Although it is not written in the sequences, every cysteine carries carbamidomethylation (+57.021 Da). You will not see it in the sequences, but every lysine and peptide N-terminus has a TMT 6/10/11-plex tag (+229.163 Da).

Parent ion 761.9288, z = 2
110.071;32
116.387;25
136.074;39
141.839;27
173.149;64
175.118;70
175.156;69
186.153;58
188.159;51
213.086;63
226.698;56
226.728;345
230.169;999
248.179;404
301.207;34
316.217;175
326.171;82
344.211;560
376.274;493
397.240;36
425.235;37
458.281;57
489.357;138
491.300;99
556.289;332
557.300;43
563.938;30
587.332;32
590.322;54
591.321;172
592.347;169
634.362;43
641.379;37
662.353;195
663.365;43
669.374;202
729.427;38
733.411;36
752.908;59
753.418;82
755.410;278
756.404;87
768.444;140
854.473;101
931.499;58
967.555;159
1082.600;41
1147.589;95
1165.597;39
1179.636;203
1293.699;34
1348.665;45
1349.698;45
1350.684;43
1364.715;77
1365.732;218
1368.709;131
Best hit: NPDLVYTDK (0.99)
Modifications: only the fixed ones; Molecular formula: C63[13C]8H113N13[15N]2O21; Monoisotopic mass: 1521.8445 Da; Share of listed intensity explained: 62%; Neutral mass: 1521.843 Da; Order not shown by the fragments: P2-D3
Peaks accounted for: 136.074 = immonium Y, 213.086 = int. PD, 230.169 = cleaved tag, 316.217 = a1, 326.171 = int. PDL, 344.211 = b1, 376.274 = y1, 425.235 = int. PDLV, 491.300 = y2, 556.289 = b3, 557.300 = b3 M+1, 590.322 = y8++, 592.347 = y3, 641.379 = a4, 669.374 = b4, 753.418 = parent-NH3++, 755.410 = y4, 756.404 = y4 M+1, 768.444 = b5, 854.473 = y5, 931.499 = b6, 967.555 = y6, 1147.589 = b8, 1179.636 = y8

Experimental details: The material is from Arabidopsis thaliana. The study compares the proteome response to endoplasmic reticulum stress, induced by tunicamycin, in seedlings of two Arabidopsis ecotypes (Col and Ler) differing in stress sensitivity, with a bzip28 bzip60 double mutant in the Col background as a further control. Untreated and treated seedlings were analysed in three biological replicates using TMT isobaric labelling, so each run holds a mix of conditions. Recorded for this sample: material: whole seedlings. For digestion, trypsin was used. MS2 spectra: HCD, acquired on Q Exactive.